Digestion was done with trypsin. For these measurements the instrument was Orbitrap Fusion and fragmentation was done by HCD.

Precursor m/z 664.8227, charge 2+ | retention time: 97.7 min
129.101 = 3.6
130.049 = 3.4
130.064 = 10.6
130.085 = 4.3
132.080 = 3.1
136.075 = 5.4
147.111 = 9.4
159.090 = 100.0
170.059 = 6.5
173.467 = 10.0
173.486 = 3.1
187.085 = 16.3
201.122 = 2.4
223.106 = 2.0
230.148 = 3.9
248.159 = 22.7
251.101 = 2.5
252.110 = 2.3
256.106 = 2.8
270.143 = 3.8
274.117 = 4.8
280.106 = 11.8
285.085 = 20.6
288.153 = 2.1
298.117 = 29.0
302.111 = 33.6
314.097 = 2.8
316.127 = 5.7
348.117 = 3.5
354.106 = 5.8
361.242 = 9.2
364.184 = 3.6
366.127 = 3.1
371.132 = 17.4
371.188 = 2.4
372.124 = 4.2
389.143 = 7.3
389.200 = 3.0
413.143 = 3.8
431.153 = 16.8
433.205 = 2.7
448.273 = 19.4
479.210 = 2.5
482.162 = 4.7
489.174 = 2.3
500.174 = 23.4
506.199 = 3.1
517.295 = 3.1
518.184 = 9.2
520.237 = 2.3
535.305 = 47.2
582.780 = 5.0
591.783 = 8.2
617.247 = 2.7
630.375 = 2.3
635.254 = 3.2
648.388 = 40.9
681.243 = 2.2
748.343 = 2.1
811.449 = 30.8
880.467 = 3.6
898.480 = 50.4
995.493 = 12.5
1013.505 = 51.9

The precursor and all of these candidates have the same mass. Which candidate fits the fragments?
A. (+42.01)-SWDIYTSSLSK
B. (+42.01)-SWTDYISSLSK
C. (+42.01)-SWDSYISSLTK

C. Tally of matched b and y ions: 6 for A, 4 for B and 14 for C.

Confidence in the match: confident
Ions assigned: y1-H2O at 129.10 | b1 at 130.05 | y1-NH3 at 130.09 | imm Y at 136.08 | y1 at 147.11 | imm W at 159.09 | int IS at 201.12 | int SY-CO at 223.11 | y2-H2O at 230.15 | y2 at 248.16 | int SY at 251.10 | int ISS-H2O at 270.14 | int WD-CO at 274.12 | int ISS at 288.15 | b2-H2O at 298.12 | int WD at 302.11 | b2 at 316.13 | int DSY-H2O at 348.12 | y3 at 361.24 | int SYI at 364.18 | int DSY at 366.13 | int WDS-H2O at 371.13 | int WDS at 389.14 | int SSLT at 389.20 | b3-H2O at 413.14 | b3 at 431.15 | y4 at 448.27 | int DSYI at 479.21 | b4-H2O at 500.17 | y5-H2O at 517.30 | b4 at 518.18 | y5 at 535.31 | y10-NH3^2 at 591.78 | y6-H2O at 630.38 | y6 at 648.39 | b5 at 681.24 | y7 at 811.45 | y8-H2O at 880.47 | y8 at 898.48 | y9-H2O at 995.49 | y9 at 1013.51